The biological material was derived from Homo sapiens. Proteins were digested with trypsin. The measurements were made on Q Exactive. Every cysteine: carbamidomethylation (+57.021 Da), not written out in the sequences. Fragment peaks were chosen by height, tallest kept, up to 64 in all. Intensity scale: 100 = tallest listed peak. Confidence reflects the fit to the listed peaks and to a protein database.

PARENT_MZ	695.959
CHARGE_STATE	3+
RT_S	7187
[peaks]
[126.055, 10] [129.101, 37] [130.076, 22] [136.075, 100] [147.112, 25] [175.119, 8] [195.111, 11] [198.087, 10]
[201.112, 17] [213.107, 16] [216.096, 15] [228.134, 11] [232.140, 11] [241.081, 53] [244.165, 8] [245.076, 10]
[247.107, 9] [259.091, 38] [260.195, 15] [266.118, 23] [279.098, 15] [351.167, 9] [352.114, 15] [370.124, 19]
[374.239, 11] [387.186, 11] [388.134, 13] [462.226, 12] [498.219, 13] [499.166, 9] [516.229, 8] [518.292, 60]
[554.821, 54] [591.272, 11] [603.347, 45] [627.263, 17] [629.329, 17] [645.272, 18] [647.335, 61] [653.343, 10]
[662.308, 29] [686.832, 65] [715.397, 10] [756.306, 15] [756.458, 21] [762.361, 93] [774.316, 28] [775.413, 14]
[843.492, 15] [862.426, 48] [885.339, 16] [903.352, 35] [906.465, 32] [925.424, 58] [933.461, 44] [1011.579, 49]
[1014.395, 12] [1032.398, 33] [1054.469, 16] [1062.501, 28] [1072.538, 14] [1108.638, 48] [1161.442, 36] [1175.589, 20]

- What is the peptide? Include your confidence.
  KEEEEEEEEYDEGSNLK
Certainty: very high

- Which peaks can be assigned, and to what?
  y1-H2O 129.101
immonium Y 136.075
y1 147.112
int NL 228.134
int EE-H2O 241.081
int DE 245.076
int EE 259.091
y2 260.195
int YD 279.098
int EEE-H2O 370.124
y3 374.239
b3 387.186
int EEE 388.134
b4-H2O 498.219
b4 516.229
y5 518.292
b5-H2O 627.263
y6-H2O 629.329
b5 645.272
y6 647.335
b6-H2O 756.306
y7 762.361
b6 774.316
b7-H2O 885.339
b7 903.352
y8 925.424
b8-H2O 1014.395
b8 1032.398
y9 1054.469
b9 1161.442

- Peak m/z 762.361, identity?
  The ion y7 accounts for m/z 762.361: the last 7 residues (DEGSNLK), charge 1+.